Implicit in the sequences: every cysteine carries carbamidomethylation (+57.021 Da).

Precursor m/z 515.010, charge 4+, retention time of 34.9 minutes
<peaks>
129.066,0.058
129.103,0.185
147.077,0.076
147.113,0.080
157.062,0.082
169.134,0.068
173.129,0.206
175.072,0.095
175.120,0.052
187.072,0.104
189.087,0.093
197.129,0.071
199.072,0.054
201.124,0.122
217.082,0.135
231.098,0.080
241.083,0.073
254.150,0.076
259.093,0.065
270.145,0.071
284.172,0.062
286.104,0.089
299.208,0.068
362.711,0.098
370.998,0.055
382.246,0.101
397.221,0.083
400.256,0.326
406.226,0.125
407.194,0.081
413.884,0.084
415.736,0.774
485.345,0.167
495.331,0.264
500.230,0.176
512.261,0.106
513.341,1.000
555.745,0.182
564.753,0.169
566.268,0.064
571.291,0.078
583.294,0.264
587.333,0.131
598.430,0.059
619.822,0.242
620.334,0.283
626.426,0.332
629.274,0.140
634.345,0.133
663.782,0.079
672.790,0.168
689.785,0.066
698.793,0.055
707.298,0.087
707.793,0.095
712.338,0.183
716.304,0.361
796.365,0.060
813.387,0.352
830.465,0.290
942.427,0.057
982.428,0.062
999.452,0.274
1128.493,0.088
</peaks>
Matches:
1) KGTILISSEEGETEANNHK: 99%
Modifications: none
Calculated mass: 2056.0073 Da
Explained intensity: 70%
Cleavages seen: 14 of 18
Fragment matches: 147.113 y_1, 284.172 y_2, 512.261 y_4, 583.294 y_5, 712.338 y_6, 813.387 y_7, 407.194 y_7^2+, 942.427 y_8, 999.452 y_9, 500.230 y_9^2+, 1128.493 y_10, 564.753 y_10^2+, 629.274 y_11^2+, 672.790 y_12^2+, 716.304 y_13^2+, 400.256 b_4, 513.341 b_5, 626.426 b_6, 129.103 y_1-H2O, 566.268 y_5-NH3, 796.365 y_7-NH3, 982.428 y_9-NH3, 555.745 y_10-H2O^2+, 663.782 y_12-H2O^2+, 707.298 y_13-H2O^2+, 707.793 y_13-NH3^2+, 270.145 b_3-NH3, 382.246 b_4-H2O, 495.331 b_5-H2O, 485.345 a_5, 598.430 a_6, 147.077 int(SS-CO), 157.062 int(SS-H2O), 173.129 int(IS-CO), 175.072 int(SS), 187.072 int(EG), 189.087 int(SE-CO), 199.072 int(SE-H2O), 201.124 int(IS), 217.082 int(SE), 231.098 int(ET), 241.083 int(EE-H2O), 259.093 int(EE)

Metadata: This one is from Homo sapiens. Spectra were acquired by HCD fragmentation.